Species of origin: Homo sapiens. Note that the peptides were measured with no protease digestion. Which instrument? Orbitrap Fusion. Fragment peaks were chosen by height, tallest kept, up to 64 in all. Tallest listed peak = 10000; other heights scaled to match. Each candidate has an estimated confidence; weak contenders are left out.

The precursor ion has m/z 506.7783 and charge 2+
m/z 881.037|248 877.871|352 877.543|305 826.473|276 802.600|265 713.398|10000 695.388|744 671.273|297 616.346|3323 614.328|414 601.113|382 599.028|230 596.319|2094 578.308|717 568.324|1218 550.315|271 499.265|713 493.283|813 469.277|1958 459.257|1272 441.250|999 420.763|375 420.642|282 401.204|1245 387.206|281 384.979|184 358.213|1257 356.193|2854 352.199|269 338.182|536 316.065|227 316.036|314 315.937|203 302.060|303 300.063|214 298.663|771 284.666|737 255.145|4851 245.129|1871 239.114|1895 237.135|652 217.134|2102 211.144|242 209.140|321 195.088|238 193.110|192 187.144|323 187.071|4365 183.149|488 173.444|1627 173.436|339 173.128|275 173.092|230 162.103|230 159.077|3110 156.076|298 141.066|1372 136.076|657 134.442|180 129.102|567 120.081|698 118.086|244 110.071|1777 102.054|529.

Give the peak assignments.
ion	m/z
y1	118.086
y2	255.145
y3	356.193
y4	469.277
y5	616.346
y6	713.398
b2	187.071
y2-H2O	237.135
y3-H2O	338.182
y6-H2O	695.388
a2	159.077
internal LP-CO	183.149
internal LP	211.144
internal PF-CO	217.134
internal TH	239.114
internal PF	245.129
internal LTH	352.199
internal LPF	358.213
internal PFLT	459.257
internal FLTH	499.265
internal PFLTH	596.319
E immonium	102.054
H immonium	110.071
F immonium	120.081

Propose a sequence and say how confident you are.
{"GELPFLTHV": 0.99}

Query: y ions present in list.
y1, y2, y3, y4, y5 and y6.